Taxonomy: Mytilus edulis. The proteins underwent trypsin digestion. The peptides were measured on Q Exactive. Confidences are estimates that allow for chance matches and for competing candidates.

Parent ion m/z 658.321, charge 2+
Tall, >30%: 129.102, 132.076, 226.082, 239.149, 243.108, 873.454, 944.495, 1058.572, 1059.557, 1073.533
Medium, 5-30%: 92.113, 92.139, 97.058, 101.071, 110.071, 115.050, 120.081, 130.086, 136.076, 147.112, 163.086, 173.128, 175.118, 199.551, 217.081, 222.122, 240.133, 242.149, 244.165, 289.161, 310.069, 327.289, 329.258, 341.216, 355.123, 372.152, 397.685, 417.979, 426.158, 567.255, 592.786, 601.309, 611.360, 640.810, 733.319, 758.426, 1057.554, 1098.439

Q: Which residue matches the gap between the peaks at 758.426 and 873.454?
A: Measured gap 115.028 versus residue mass 115.027: a match to aspartate (D).

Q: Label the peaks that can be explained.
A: y1 +K at 147.112, y2 +P at 244.165, y3 +P at 341.216, y5 +NR at 611.360, y6 +F at 758.426, y7 +D at 873.454, y8 +A at 944.495, y9 +E at 1073.533, b2 +NQ at 243.108, b3 +E at 372.152, y1-H2O at 129.102, y1-NH3 at 130.086, y10-NH3(2+) at 592.786, b2-NH3 at 226.082, b3-NH3 at 355.123, b4-NH3 at 426.158, imm(Q) at 101.071, imm(F) at 120.081

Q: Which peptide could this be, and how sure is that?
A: NQEADFNRPPK, confident

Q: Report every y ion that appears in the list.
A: y1, y2, y3, y5, y6, y7, y8 and y9.

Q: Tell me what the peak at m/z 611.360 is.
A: Ion y5 is the peak at m/z 611.360: the last 5 residues (NRPPK), charge 1+.

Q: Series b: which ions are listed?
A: b2 and b3.